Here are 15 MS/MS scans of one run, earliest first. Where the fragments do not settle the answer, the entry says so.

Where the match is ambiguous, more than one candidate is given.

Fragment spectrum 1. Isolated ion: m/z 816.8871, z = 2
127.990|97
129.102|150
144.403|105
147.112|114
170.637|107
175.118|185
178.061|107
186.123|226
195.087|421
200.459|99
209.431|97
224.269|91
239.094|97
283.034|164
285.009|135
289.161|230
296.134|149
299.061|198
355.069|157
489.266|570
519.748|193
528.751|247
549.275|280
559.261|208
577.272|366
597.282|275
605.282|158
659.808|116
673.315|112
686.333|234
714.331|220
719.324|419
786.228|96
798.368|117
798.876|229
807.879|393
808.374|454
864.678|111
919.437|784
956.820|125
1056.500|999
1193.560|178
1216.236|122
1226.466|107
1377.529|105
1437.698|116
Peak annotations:
mz,ion
175.118,y1
519.748,y9-H2O++
528.751,y9++
549.275,a5
559.261,b5-H2O
577.272,b5
597.282,y10++
605.282,y5
686.333,a6
714.331,b6
719.324,y6
807.879,precursor-H2O++
808.374,precursor-NH3++
919.437,y8
1056.500,y9
1193.560,y10
First choice: (-17.03)-QQLSHHTVNGC(+57.02)NVR
Estimated confidence: good, 90%
Share of listed intensity explained: 54%; Cleavages seen: 6 of 13; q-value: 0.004; Species: Sparus aurata

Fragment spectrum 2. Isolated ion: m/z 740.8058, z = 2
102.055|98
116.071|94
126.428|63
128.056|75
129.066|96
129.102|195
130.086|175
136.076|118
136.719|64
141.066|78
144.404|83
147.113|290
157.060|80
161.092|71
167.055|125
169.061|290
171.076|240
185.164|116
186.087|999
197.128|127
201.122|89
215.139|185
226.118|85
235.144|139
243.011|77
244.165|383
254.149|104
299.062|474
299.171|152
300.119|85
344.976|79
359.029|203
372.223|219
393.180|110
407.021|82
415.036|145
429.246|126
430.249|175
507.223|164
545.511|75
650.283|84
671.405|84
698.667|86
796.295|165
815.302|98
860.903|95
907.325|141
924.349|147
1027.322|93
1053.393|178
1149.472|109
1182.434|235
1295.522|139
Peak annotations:
mz,ion
102.055,Imm-E
129.102,y1-H2O
130.086,y1-NH3
147.113,y1
169.061,b2-NH3
186.087,b2
299.171,b3
393.180,y3
507.223,y4
796.295,y6
907.325,y7-NH3
924.349,y7
1053.393,y8
1182.434,y9
1295.522,y10
First choice: GQIEEQC(+57.02)ENMDK
Estimated confidence: firm, 99%
Share of listed intensity explained: 42%; Cleavages seen: 8 of 11; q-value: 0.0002; Species: Sparus aurata

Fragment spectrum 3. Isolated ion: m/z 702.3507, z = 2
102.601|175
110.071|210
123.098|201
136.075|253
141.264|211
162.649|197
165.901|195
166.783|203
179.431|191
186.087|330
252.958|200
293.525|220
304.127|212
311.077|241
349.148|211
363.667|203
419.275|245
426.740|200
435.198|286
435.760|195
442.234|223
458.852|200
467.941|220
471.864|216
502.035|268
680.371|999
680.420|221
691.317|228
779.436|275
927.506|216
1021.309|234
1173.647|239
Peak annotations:
mz,ion
110.071,Imm-H
136.075,Imm-Y
186.087,b2
349.148,b3
435.198,internal-PEAH
680.371,y6
779.436,y7
First choice: ANYEFVPEAHVK
Estimated confidence: good, 90%
Share of listed intensity explained: 32%; Cleavages seen: 4 of 11; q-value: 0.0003; Species: Sparus aurata

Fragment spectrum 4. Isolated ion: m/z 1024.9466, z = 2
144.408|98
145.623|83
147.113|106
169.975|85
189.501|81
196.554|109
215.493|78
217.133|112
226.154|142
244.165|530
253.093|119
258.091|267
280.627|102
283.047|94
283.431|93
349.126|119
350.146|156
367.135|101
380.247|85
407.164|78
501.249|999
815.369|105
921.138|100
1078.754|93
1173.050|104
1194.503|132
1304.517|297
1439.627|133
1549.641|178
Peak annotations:
mz,ion
147.113,y1
217.133,a2
226.154,y2-H2O
244.165,y2
253.093,internal-HD
258.091,internal-PC(+57.02)
350.146,internal-PHD
367.135,internal-HDN
501.249,y4
815.369,y8
1194.503,y11
First choice: FPHDNPFTYDGAADPC(+57.02)PK
Estimated confidence: good, 90%
Share of listed intensity explained: 58%; Cleavages seen: 5 of 17; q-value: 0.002; Species: Sparus aurata

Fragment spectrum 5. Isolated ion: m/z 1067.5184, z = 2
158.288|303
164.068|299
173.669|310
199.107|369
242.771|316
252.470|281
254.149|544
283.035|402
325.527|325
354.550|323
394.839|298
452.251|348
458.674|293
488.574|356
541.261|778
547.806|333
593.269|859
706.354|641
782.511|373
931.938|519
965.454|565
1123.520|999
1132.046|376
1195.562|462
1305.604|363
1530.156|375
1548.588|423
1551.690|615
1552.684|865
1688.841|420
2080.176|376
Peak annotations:
mz,ion
254.149,b3-H2O
452.251,b5-H2O
541.261,internal-PTIND
593.269,y5
706.354,y6
931.938,y17++
965.454,y8
1123.520,y10
1551.690,y14
1552.684,y14 iso1
First choice: ATVPTINDQASAMQLSQC(+57.02)AK
Estimated confidence: good, 90%
Share of listed intensity explained: 48%; Cleavages seen: 6 of 19; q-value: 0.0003; Species: Sparus aurata

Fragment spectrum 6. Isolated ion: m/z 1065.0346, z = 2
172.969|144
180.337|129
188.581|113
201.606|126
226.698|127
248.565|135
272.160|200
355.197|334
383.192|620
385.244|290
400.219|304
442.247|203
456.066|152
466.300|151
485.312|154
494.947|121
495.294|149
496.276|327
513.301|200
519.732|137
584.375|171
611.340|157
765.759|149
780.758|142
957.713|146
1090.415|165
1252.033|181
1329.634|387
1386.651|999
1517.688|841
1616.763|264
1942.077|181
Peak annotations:
mz,ion
272.160,internal-TGL
383.192,b4-NH3
385.244,internal-TGLL
400.219,b4
485.312,a5
495.294,b5-H2O
496.276,b5-NH3
513.301,b5
611.340,y5
1329.634,y11
1386.651,y12
1517.688,y13
1616.763,y14
First choice: QTGLLVMGPENSQYYTTVK
Estimated confidence: good, 90%
Share of listed intensity explained: 62%; Cleavages seen: 6 of 18; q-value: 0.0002; Species: Sparus aurata

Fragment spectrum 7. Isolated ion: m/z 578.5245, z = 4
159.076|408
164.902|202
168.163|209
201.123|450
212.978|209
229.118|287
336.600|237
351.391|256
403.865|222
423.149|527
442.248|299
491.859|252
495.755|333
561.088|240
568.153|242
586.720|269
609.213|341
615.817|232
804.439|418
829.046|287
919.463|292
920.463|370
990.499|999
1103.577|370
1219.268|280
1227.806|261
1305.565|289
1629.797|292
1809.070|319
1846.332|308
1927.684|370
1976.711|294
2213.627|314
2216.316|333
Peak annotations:
mz,ion
159.076,a2
423.149,internal-YGSD
495.755,y9++
609.213,b6
804.439,y7
919.463,y8
990.499,y9
1103.577,y10
First choice: DAYGSDIEEDIIADTSGHFKK
Estimated confidence: good, 90%
Share of listed intensity explained: 33%; Cleavages seen: 5 of 20; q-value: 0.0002; Species: Sparus aurata

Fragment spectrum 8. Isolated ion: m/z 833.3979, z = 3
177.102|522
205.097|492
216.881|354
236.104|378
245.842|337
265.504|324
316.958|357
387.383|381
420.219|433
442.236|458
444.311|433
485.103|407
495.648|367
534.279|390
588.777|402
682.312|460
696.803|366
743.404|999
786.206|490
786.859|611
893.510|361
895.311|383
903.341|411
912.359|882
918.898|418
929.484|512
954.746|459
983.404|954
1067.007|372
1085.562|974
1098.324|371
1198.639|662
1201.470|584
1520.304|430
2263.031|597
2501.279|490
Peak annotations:
mz,ion
420.219,y4
534.279,b11-H2O++
743.404,b7
912.359,y8
983.404,y9
1085.562,b11
1198.639,b12
1201.470,y11
First choice: RSALDSLPSSAIVSMAC(+57.02)C(+57.02)ATGSTR
Estimated confidence: good, 90%
Share of listed intensity explained: 33%; Cleavages seen: 7 of 23; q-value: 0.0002; Species: Sparus aurata

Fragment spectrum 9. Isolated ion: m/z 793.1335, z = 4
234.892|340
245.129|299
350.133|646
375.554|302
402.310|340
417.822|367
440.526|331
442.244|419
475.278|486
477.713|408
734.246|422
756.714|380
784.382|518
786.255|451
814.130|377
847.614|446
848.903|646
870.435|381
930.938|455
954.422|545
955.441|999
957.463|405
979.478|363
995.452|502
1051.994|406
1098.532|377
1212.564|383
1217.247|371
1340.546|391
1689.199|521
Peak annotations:
mz,ion
350.133,internal-EYG
442.244,internal-RDVA
477.713,y8++
848.903,y15++
954.422,y8
955.441,b9
957.463,b17-NH3++
First choice: LGNPSKNDEIIEYGPFRDVAPFSEDTMK
Estimated confidence: tentative, 60%

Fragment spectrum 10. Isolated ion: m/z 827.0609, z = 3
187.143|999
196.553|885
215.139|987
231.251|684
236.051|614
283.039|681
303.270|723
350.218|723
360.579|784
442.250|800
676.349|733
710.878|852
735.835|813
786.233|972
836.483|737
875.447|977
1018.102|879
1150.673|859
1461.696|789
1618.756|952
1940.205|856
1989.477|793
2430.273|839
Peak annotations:
mz,ion
187.143,a2
215.139,b2
676.349,y6
875.447,y8
First choice: TINPTDGM(+15.99)AIC(+57.02)DVSLAQISDVDK
Estimated confidence: tentative, 60%

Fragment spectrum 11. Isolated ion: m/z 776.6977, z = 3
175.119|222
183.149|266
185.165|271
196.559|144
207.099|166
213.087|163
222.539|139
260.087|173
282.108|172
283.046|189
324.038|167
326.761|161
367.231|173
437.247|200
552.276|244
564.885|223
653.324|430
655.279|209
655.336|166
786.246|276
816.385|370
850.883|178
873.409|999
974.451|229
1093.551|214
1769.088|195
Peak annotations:
mz,ion
175.119,y1
185.165,a2
367.231,b4
437.247,y3
552.276,y4
653.324,y5
816.385,y6
873.409,y7
974.451,y8
First choice: VLGPYTFSIC(+57.02)DTTGYTDYVR
Estimated confidence: good, 90%
Share of listed intensity explained: 49%; Cleavages seen: 8 of 19; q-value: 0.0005; Species: Sparus aurata

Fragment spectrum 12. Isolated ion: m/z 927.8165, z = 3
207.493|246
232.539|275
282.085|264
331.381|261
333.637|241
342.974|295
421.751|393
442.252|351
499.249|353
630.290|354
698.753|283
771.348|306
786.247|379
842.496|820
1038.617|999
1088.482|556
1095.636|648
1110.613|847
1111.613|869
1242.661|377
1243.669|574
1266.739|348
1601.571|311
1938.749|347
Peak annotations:
mz,ion
421.751,y8++
842.496,y8
1038.617,y10
1088.482,b10
1095.636,y11
First choice: VVAYHVSGC(+57.02)DPSIMGIGPVPAITEALK
Estimated confidence: tentative, 60%

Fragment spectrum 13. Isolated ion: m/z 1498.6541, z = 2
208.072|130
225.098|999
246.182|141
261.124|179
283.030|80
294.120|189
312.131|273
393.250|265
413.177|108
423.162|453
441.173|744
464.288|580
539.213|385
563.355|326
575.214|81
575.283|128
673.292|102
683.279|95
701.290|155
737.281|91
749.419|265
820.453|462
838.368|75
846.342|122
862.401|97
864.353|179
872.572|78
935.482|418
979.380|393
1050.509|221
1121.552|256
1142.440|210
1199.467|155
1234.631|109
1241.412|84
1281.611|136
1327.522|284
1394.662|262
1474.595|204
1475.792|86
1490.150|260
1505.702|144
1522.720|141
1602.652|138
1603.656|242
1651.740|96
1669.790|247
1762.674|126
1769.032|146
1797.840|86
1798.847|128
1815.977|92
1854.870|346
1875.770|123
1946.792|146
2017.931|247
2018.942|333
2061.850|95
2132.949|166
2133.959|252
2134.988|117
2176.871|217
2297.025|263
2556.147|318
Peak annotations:
mz,ion
225.098,b2
246.182,y2
261.124,internal-PY
294.120,b3-H2O
312.131,b3
393.250,y3
413.177,a4
423.162,b4-H2O
441.173,b4
464.288,y4
539.213,internal-PYYD
563.355,y5
673.292,a6
683.279,b6-H2O
701.290,b6
749.419,y7
820.453,y8
846.342,b7-H2O
862.401,y16-NH3++
864.353,b7
935.482,y9
979.380,b8
1050.509,y10
1121.552,y11
1142.440,b9
1199.467,b10
1234.631,y12
1327.522,b12
1394.662,y13
1474.595,b13
1490.150,precursor-NH3++
1505.702,y14-NH3
1522.720,y14
1602.652,b14
1603.656,b14 iso1
1669.790,y15
1762.674,b15
1797.840,y17
1798.847,y17 iso1
1854.870,y18
1875.770,b16
1946.792,b17
2017.931,y19
2018.942,y19 iso1
2132.949,y20
2133.959,y20 iso1
2176.871,b19
2556.147,y23
First choice: SHSEPYYDYGGAFQC(+57.02)LADDAGEVAFVK
Estimated confidence: firm, 99%
Share of listed intensity explained: 87%; Cleavages seen: 21 of 26; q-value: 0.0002

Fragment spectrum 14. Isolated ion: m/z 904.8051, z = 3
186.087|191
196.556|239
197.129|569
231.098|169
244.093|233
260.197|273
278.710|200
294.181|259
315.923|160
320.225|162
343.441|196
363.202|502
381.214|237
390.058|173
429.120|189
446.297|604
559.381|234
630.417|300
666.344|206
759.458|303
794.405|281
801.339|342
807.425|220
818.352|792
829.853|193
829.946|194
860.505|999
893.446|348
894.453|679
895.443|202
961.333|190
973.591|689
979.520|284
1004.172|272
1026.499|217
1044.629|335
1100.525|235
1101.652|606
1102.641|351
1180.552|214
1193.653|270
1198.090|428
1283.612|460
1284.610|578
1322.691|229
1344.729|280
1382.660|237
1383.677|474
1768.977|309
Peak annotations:
mz,ion
260.197,y2
294.181,internal-PPV
381.214,internal-PPVS
446.297,y4
559.381,y5
630.417,y6
759.458,y7
818.352,b7
860.505,y8
973.591,y9
1044.629,y10
1101.652,y11
1180.552,b11-H2O
1344.729,y13
First choice: VLSC(+57.02)C(+57.02)PTPPVSVADQGAITEAISVLK
Estimated confidence: good, 90%
Share of listed intensity explained: 38%; Cleavages seen: 11 of 25; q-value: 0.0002; Species: Sparus aurata

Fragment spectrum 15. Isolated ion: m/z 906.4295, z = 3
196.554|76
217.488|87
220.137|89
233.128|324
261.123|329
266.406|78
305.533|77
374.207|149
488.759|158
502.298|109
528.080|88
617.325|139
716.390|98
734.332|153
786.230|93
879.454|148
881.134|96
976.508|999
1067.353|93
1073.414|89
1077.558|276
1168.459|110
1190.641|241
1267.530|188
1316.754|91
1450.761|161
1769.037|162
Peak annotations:
mz,ion
233.128,internal-PY-CO
261.123,internal-PY
374.207,internal-PYL
488.759,y8++
502.298,y4
617.325,y5
716.390,y6
879.454,y7
976.508,y8
1077.558,y9
1168.459,b9
1190.641,y10
1267.530,b10
1450.761,y12
First choice: DMWTKFDEDVPYLTPYVDEVVR
Estimated confidence: good, 90%
Share of listed intensity explained: 73%; Cleavages seen: 9 of 21; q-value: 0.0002; Species: Sparus aurata

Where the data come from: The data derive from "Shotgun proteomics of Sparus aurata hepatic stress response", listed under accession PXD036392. The sample was obtained from Sparus aurata. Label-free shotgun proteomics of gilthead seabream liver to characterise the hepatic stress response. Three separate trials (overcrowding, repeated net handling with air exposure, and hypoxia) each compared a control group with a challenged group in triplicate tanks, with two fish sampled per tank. Sample details: material: liver; trial: net handling; time: 45 days. Protease for the digest: trypsin. Instrument = Q Exactive.